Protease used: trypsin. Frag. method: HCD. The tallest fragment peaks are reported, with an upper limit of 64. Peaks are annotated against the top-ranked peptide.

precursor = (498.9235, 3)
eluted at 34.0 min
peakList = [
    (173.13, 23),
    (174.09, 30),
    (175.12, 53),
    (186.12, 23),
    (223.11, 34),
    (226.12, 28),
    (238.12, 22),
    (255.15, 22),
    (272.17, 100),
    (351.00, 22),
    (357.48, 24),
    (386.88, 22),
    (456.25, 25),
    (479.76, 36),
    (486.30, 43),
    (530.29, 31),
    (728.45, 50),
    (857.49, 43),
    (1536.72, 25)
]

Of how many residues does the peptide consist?
The peptide has 13 residues.

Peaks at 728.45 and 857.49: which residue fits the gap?
Subtraction gives 129.04, which matches the residue mass of glutamate (E) (129.04).

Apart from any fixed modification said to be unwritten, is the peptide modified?
No, none.

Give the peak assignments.
mz,ion
175.12,y1 +R
272.17,y2 +P
486.30,y4 +TL
728.45,y6 +NK
857.49,y7 +E
479.76,y8 2+ +T
530.29,y9 2+ +T
255.15,y2-NH3
174.09,a2

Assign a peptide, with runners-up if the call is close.
NSYATTENKTLPR (prob. 0.99)

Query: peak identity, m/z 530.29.
Peak at m/z 530.29, assigned y9 2+: the last 9 residues (TTENKTLPR), charge 2+.

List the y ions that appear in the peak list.
y1, y2, y4, y6, y7, y8 and y9.